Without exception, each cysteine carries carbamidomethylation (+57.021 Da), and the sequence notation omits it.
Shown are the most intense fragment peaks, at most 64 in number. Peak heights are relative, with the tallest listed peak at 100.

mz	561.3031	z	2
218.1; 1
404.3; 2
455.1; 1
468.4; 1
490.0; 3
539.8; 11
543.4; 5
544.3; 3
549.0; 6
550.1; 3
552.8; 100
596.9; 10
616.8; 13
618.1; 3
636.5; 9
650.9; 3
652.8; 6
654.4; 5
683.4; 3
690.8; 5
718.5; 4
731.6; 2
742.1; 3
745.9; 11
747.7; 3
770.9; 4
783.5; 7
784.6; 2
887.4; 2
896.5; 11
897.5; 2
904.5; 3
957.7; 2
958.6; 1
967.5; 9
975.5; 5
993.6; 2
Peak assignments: 218.1 y2, 404.3 y3, 468.4 b4, 654.4 y5, 718.5 b6, 783.5 y6, 784.6 y6 iso1, 887.4 b7-NH3, 896.5 y7, 897.5 y7 iso1, 904.5 b7, 967.5 y8, 975.5 b8
Match: [Delta:H(2)C(2)]-KAIESYWAK 90%
Modified residues: an acetaldehyde adduct on the N-terminus
Calculated monoisotopic mass: 1120.5917 Da
Explained intensity: 21%
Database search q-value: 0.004
Taxon: Staphylococcus aureus
Precursor neutral mass: 1120.592 Da

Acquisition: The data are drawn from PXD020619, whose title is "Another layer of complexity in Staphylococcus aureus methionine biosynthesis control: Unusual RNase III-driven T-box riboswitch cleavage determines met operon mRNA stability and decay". Organism: Staphylococcus aureus subsp. aureus str. Newman. Sample conditions: strain: Newman; material: cells; medium: chemically defined medium without methionine; treatment: methionine addition after methionine deprivation; dose: 10 mM methionine. Proteolysis was carried out with trypsin. Fragment masses are of low resolution, good to about 0.5 m/z.